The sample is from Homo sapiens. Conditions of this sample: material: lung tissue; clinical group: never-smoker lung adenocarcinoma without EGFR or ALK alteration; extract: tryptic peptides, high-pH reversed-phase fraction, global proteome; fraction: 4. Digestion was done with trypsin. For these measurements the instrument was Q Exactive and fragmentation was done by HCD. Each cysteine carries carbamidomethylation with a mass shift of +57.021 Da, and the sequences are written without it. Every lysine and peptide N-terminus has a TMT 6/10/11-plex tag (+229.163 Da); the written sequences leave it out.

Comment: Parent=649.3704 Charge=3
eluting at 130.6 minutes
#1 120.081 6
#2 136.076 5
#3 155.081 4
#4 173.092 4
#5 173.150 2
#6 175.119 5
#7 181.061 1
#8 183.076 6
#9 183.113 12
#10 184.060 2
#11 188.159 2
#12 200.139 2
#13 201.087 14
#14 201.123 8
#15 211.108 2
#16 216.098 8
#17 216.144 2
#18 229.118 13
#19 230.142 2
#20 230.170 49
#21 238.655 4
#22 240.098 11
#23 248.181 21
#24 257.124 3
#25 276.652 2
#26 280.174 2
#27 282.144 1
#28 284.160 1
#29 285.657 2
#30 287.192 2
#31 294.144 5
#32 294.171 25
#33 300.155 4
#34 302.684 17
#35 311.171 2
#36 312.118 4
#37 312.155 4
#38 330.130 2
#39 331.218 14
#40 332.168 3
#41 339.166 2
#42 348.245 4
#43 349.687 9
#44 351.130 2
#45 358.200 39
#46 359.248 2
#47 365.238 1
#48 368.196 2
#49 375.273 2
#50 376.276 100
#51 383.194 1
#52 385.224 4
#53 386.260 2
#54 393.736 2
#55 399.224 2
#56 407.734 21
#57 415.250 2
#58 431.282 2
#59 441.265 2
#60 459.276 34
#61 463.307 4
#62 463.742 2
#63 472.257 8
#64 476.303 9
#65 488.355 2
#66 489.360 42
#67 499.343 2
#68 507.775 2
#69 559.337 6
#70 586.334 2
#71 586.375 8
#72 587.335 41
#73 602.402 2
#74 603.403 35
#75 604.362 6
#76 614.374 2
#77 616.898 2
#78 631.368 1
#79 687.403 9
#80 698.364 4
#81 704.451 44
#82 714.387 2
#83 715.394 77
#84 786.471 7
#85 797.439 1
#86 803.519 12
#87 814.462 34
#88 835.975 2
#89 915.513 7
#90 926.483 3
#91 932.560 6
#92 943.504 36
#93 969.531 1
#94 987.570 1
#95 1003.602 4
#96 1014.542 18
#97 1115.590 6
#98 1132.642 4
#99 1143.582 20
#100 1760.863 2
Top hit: TQQQVEAEVTNIK
Assignment confidence: 99%
Competing matches: -
Formula: C78[13C]8H146N20[15N]2O28; Theoretical neutral mass: 1945.0886 Da; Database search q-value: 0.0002; Protein: COP9 signalosome complex subunit 7b (COPS7B, Q9H9Q2); Location: 205-217; Organism: Homo sapiens; Measured neutral mass: 1945.089 Da; Order taken from the database: none
Fragment annotation:
y1: 376.28
b4: 715.39
whole tag: 230.17
y4: 704.45
y2: 489.36
b3: 587.34
b6: 943.50
y3: 603.40
b2: 459.28
b5: 814.46
b8: 1143.58
b7: 1014.54
b1: 331.22
EA internal: 201.09
VE internal: 229.12
y5: 803.52
VT-18 internal: 183.11
a4: 687.40
VT internal: 201.12
y3-17: 586.38
TN internal: 216.10
a6: 915.51
a5: 786.47
EA-18 internal: 183.08
a8: 1115.59
a3: 559.34
y6: 932.56
EA-28 internal: 173.09
y7: 1003.60
VEA internal: 300.16
b4-17: 698.36
y8: 1132.64
EAE-18 internal: 312.12
b6-17: 926.48
QQ internal: 257.12
VE-18 internal: 211.11
b2-18: 441.27
a2: 431.28
y1-17: 359.25
EAE internal: 330.13
VEA-18 internal: 282.14
b5-17: 797.44